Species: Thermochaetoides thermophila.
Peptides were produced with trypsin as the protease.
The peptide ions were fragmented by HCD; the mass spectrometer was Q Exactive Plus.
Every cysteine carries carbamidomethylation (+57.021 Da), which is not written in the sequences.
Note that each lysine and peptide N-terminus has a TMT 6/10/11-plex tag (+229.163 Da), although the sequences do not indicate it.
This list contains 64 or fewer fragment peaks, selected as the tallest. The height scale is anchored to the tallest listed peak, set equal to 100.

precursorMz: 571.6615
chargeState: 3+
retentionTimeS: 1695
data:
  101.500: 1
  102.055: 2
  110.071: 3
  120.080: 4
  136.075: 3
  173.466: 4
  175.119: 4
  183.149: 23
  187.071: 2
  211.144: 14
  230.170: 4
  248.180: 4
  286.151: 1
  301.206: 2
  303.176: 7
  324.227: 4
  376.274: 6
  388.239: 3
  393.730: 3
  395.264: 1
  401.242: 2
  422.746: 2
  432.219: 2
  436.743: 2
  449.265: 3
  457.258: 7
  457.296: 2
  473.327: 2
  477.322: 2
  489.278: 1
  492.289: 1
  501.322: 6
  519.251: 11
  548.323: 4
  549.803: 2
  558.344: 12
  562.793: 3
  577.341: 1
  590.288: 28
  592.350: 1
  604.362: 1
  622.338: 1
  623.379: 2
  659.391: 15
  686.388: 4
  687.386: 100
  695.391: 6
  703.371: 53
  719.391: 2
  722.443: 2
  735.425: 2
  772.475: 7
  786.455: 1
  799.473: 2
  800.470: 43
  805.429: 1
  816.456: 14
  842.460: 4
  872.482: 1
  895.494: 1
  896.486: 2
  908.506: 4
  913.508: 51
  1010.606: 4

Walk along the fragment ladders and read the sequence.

The precursor is at m/z 571.6615, its charge is 3+, and its neutral mass is 1711.963 Da.

y ions in order from the C-terminus, measured from water plus a proton (19.018):
y1 175.119: +156.101 = R
y2 303.176: +128.057 = Q
y3 432.219: +129.043 = E
y4 519.251: +87.032 = S
y5 590.288: +71.037 = A
y6 703.371: +113.083 = L/I
y7 816.456: +113.085 = L/I
y8 913.508: +97.052 = P
Intact peptide (MH+) less the final y ion: 799.46 = a stretch that the mass alone does not identify

b ions: N-terminus first, starting mass one proton (1.007):
b1 301.206: +300.199 = A with the terminal +229.16
b2 388.239: +87.033 = S
b3 501.322: +113.083 = L/I
b4 558.344: +57.022 = G
b5 687.386: +129.042 = E
b6 800.470: +113.084 = L/I
b8 1010.606: +210.136 = a gap that could be L/I + P

This spectrum was matched to ASLGEIPILASEQR, which has a computed mass of 1711.967 Da. These steps cannot tell L from I.

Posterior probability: 0.99
Ion assignments:
ion	m/z
y1+	175.119
y2+	303.176
y3+	432.219
y4+	519.251
y5+	590.288
y6+	703.371
y7+	816.456
y8+	913.508
y8++	457.258
b1+	301.206
b2+	388.239
b3+	501.322
b4+	558.344
b5+	687.386
b6+	800.470
b8+	1010.606
y2-NH3+	286.151
y8-H2O+	895.494
y8-NH3+	896.486
a3+	473.327
a5+	659.391
a6+	772.475
internal IP-CO	183.149
internal GE	187.071
internal IP	211.144
internal IPI	324.227
internal PILA	395.264
immonium E	102.055
tag ion	230.170